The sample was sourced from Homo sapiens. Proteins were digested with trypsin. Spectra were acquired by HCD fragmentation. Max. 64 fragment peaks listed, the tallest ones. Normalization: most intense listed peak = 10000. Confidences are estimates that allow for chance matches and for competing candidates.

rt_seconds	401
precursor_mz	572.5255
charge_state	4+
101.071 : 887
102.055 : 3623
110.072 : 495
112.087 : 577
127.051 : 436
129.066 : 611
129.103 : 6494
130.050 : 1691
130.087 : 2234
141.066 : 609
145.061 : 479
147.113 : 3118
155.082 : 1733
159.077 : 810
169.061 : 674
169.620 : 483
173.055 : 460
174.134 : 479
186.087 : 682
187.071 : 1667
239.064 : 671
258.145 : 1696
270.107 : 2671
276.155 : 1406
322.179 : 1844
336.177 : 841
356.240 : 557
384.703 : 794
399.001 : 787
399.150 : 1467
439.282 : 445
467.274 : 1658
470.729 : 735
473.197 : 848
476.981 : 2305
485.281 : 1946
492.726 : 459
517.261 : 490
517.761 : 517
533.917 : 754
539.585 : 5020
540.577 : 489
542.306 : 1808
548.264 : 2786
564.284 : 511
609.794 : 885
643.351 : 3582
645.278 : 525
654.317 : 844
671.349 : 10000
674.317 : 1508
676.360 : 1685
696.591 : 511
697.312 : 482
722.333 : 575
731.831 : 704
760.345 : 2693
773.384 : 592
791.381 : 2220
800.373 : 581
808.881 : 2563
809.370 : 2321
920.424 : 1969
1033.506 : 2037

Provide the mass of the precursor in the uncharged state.
(m/z − 1.00728) × 4 = 2286.073 Da.

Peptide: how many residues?
21 residues in total.

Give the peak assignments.
147.113: y_1 +K, 276.155: y_2 +E, 548.264: y_5 +GSQ, 676.360: y_6 +K, 791.381: y_7 +D, 920.424: y_8 +E, 1033.506: y_9 +L, 517.261: y_9++, 609.794: y_11++ +GQ, 674.317: y_12++ +E, 731.831: y_13++ +D, 760.345: y_14++ +G, 808.881: y_15++ +P, 539.585: y_15+++, 356.240: b_3 +RKA, 485.281: b_4 +E, 542.306: b_5 +G, 671.349: b_6 +E, 336.177: b_6++, 384.703: b_7++ +P, 470.729: b_9++ +GD, 129.103: y_1-H2O, 130.087: y_1-NH3, 258.145: y_2-H2O, 773.384: y_7-H2O, 800.373: y_15-NH3++, 169.620: b_3-H2O++, 467.274: b_4-H2O, 654.317: b_6-NH3, 643.351: a_6, 127.051: internal GS-H2O, 145.061: internal GS, 155.082: internal PG, 159.077: internal EG-CO, 169.061: internal EG-H2O, 173.055: internal GD, 186.087: internal GQ, 187.071: internal EG, 270.107: internal PGD, 399.150: internal EPGD, 101.071: Q immonium, 102.055: E immonium, 112.087: R-NH3 immonium, 517.761: y_9++ M+1

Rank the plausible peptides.
RKAEGEPGDEGQLEDKGSQEK
Estimated confidence: 99%
Runners-up: none in contention

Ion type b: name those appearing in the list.
b3, b4, b5, b6, b7 and b9.

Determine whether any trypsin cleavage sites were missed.
3 skipped, after R1, K2 and K16.

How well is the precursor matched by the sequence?
The error is +0.2 ppm, given a calculated m/z of 572.5254.

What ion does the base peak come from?
m/z 671.349 is b_6: the first 6 residues (RKAEGE), charge 1+.